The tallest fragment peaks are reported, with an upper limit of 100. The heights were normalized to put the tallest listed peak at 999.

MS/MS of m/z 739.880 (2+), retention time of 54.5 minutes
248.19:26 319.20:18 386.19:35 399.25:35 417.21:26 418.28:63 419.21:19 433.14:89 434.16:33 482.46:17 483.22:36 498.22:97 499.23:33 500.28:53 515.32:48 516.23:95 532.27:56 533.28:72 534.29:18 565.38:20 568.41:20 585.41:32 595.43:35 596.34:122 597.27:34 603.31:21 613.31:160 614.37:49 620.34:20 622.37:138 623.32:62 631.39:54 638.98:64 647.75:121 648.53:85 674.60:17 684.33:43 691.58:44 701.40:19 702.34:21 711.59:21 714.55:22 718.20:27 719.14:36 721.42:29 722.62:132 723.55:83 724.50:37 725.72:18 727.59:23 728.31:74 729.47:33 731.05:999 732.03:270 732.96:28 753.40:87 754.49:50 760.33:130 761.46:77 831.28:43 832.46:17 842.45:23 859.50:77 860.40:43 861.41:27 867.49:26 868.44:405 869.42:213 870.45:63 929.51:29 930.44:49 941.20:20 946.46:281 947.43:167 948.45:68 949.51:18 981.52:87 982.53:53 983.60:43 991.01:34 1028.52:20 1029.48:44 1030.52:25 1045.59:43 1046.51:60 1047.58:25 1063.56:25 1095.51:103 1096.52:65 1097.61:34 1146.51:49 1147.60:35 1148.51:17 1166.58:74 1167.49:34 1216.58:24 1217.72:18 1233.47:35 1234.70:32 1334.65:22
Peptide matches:
  QGFTVSVEVVNGDK [99%]
Modified residues: none | Share of listed intensity explained: 41% | Cleavages seen: 10 of 13 | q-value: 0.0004 | Observed mass: 1477.745 Da
Peak identities: 731.05 [precursor-H2O++], 946.46 [y(9)], 613.31 [y(6)-H2O], 760.33 [y(7)], 647.75 [y(12)++], 516.23 [b(5)-NH3], 433.14 [y(4)], 761.46 [y(7) isotope], 859.50 [y(8)], 533.28 [b(5)], 1046.51 [b(10)], 532.27 [y(5)], 631.39 [y(6)], 1146.51 [y(11)], 930.44 [b(9)-NH3], 1029.48 [b(10)-NH3], 831.28 [b(8)-NH3], 860.40 [y(8) isotope], 1045.59 [y(10)], 1147.60 [y(11) isotope], 417.21 [b(4)-NH3], 1030.52 [b(10)-NH3 isotope], 1047.58 [b(10) isotope], 842.45 [y(8)-NH3], 603.31 [b(6)-NH3], 702.34 [b(7)-NH3], 319.20 [y(3)], 534.29 [b(5) isotope], 832.46 [b(8)-NH3 isotope]

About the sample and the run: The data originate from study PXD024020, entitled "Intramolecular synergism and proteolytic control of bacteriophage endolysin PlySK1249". The study's record names Streptococcus agalactiae FSL S3-026 and Streptococcus dysgalactiae subsp. equisimilis SK1249. The protein sample was treated with trypsin for digestion. Fragment tolerance: 0.5 m/z.